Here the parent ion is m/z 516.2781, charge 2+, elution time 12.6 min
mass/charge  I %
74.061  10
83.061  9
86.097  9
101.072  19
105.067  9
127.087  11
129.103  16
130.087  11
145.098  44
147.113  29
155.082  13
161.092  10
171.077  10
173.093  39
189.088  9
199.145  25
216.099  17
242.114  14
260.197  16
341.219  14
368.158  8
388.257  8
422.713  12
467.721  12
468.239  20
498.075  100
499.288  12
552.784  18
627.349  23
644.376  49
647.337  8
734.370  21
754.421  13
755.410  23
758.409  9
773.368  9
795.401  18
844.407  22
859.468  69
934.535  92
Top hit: ATSQQQQLK
Estimated probability: 99%
Modifications: none
Elemental formula: C42H74N14O16
Error: +0.9 ppm
Protein: Cullin-4B (CUL4B, Q13620)
Position in protein: 150-158
Species: Homo sapiens
Measured neutral mass: 1030.542 Da
Order not fixed by the main ion series: A1-T2, S3-Q4
Identified fragments:
74.06 imm(T)
86.10 imm(L/I)
101.07 imm(Q)
129.10 y1-H2O
130.09 y1-NH3
145.10 a2
147.11 y1
155.08 b2-H2O
161.09 int TS-CO
171.08 int TS-H2O
173.09 b2
189.09 int TS
216.10 int SQ
242.11 b3-H2O
260.20 y2
388.26 y3
499.29 y4-NH3
627.35 y5-NH3
644.38 y5
755.41 y6-NH3
859.47 y7

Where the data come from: Organism: Homo sapiens. Digestion: none; peptides measured without protease treatment. Instrument of acquisition: Q Exactive HF.